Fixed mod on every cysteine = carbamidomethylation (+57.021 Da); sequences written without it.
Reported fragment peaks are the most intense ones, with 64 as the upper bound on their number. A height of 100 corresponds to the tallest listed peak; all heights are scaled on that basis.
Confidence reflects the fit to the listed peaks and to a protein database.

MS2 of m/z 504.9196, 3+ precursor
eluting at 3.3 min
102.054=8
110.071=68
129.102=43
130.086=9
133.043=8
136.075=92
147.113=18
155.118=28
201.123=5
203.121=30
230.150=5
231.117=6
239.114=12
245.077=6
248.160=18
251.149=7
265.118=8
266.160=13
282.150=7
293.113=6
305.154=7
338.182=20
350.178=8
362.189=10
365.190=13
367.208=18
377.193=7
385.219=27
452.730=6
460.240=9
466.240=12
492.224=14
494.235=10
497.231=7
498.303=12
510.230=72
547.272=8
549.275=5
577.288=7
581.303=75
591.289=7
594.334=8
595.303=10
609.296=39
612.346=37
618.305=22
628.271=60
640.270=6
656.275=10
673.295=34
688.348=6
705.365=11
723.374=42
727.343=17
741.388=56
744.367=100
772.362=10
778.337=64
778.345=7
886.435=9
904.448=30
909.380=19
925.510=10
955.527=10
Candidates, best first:
* HKEDVYENLHTK: very high, 99%
Modifications: none
Elemental formula: C66H101N19O22
Monoisotopic mass: 1511.7369 Da
Error: +0.1 ppm
Cleavages seen: 10 of 11
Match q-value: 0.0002
Residues the ladder does not order: E3-D4
Matched peaks: E immonium = 102.054, H immonium = 110.071, y1-H2O = 129.102, y1-NH3 = 130.086, Y immonium = 136.075, y1 = 147.113, y2-H2O = 230.150, internal-HT = 239.114, internal-ED = 245.077, y2 = 248.160, internal-LH = 251.149, internal-YE-CO = 265.118, b2 = 266.160, internal-YE = 293.113, b5++ = 305.154, y6-H2O++ = 362.189, internal-NLH = 365.190, a3 = 367.208, b3-H2O = 377.193, y3 = 385.219, y7++ = 452.730, internal-NLHT = 466.240, b4-H2O = 492.224, internal-ENLH = 494.235, y4 = 498.303, b4 = 510.230, a5 = 581.303, b5-H2O = 591.289, y5-H2O = 594.334, b5 = 609.296, y5 = 612.346, y11++ = 688.348, y6-H2O = 723.374, y6 = 741.388, a6 = 744.367, b6 = 772.362, y7-H2O = 886.435, y7 = 904.448

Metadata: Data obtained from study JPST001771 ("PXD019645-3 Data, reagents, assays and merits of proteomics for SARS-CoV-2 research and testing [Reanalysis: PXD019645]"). The digesting enzyme was trypsin. Instrument of acquisition: Orbitrap Fusion Lumos.